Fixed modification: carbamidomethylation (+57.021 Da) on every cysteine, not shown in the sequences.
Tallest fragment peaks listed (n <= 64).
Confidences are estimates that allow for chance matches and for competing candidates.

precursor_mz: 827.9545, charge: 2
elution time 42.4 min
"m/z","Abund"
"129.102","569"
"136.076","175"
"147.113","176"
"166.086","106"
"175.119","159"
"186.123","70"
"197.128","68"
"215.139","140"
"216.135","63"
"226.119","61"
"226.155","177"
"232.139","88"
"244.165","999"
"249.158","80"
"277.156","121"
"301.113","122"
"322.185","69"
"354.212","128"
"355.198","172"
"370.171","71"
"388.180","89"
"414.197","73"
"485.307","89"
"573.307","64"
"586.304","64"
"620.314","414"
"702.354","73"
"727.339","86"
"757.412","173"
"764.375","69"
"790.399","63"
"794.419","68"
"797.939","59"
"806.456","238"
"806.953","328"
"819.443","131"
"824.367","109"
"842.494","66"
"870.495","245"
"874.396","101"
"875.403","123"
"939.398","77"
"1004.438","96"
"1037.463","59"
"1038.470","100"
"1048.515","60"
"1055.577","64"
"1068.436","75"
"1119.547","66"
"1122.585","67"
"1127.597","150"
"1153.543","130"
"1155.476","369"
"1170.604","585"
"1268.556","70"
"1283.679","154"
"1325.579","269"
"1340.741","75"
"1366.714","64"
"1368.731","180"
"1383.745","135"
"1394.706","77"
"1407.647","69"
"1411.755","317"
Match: RPK[+43.0058]NFAIGQDIQPK
Certainty: 90%
PTMs: carbamylation on K3
Error: -0.4 ppm
Cleavages seen: 7 of 13
Taxon: Dreissena polymorpha
Measured neutral mass: 1653.894 Da
Stretches of unproven order: R1-A6, G8-Q9
Fragment matches: 244.165: y2, 1170.604: b10, 129.102: y1-18, 1411.755: b12, 870.495: b7, 226.155: y2-18, 147.113: y1, 757.412: b6, 355.198: y3-17, 1283.679: b11, 1383.745: y12-18, 819.443: parent-17^2+, 354.212: y3-18, 301.113: internal GQD, 485.307: y4, 1394.706: b12-17, 414.197: internal IGQD, 1055.577: b9

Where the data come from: Organism(s): Dreissena polymorpha. Proteins run briefly into SDS-PAGE, excised as a single band, trypsin digested; peptides analysed by LC-MS/MS on a Q Exactive HF. Digested with trypsin.